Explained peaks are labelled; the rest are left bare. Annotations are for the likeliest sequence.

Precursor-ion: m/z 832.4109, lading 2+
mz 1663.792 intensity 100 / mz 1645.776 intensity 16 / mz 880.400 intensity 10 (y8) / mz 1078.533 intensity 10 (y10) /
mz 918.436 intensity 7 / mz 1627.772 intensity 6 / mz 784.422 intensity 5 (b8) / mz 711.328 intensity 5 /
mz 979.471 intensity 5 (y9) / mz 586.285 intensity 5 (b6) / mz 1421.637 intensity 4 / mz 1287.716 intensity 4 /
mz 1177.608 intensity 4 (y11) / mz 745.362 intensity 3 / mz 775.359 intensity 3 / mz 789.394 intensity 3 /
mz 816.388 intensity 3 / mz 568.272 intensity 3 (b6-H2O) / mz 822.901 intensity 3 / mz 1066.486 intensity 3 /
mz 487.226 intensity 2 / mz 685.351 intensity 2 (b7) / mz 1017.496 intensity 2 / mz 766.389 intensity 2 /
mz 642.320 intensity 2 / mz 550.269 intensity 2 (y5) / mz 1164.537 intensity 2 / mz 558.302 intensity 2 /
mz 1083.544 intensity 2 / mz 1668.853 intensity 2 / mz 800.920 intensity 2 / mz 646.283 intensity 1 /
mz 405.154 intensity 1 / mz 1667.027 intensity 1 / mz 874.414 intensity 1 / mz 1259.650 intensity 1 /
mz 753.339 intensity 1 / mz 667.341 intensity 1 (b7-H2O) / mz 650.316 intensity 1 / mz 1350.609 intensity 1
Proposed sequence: ETGQAVVVGSWGAQM(ox)K [90%]
Molecular formula: C71H114N20O24S
Theoretical neutral mass: 1662.8036 Da
Mass error: +2.2 ppm
Share of listed intensity explained: 20%

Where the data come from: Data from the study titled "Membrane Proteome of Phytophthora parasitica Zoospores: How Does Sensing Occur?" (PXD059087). Sample species: Phytophthora nicotianae. The sample: material: zoospore flagella membrane fraction; time: zoospore stage; medium: V8 liquid medium, then 2% water agar for 7 days, zoospores released in water; extract: membrane-enriched (Mem-PER), SDS-PAGE gel band in-gel tryptic digest. Digestion of the proteins employed trypsin. The mass spectrometer was timsTOF Pro.